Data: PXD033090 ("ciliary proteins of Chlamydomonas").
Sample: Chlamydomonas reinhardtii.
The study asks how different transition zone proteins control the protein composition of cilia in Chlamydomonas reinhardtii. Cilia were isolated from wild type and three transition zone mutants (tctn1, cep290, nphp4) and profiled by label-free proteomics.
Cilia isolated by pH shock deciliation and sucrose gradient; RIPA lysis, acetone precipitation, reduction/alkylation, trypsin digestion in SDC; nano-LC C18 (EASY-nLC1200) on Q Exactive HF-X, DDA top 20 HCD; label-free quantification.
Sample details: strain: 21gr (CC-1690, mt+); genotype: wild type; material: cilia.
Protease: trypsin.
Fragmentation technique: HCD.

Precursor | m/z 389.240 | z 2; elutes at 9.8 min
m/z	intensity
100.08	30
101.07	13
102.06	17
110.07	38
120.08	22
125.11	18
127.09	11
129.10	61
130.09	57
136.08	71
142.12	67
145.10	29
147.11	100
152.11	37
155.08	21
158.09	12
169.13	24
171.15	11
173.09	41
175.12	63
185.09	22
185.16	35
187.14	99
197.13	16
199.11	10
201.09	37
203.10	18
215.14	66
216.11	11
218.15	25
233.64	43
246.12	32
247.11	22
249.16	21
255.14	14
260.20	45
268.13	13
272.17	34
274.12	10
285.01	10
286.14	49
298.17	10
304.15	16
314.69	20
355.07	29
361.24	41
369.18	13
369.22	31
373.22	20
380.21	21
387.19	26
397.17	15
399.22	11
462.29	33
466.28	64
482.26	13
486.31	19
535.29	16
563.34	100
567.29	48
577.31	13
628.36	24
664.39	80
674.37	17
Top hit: LTTTTLK 0.99
Formula: C34H64N8O12
Monoisotopic mass: 776.4644 Da
Bond coverage: 6 of 6
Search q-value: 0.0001
Order not shown by the fragments: none
Annotated peaks:
* 147.11 = y1
* 563.34 = y5
* 187.14 = a2
* 664.39 = y6
* 215.14 = b2
* 129.10 = y1-H2O
* 130.09 = y1-NH3
* 286.14 = int(TTT-H2O)
* 260.20 = y2
* 361.24 = y3
* 462.29 = y4
* 197.13 = b2-H2O
* 304.15 = int(TTT)
* 399.22 = b4-H2O
* 298.17 = b3-H2O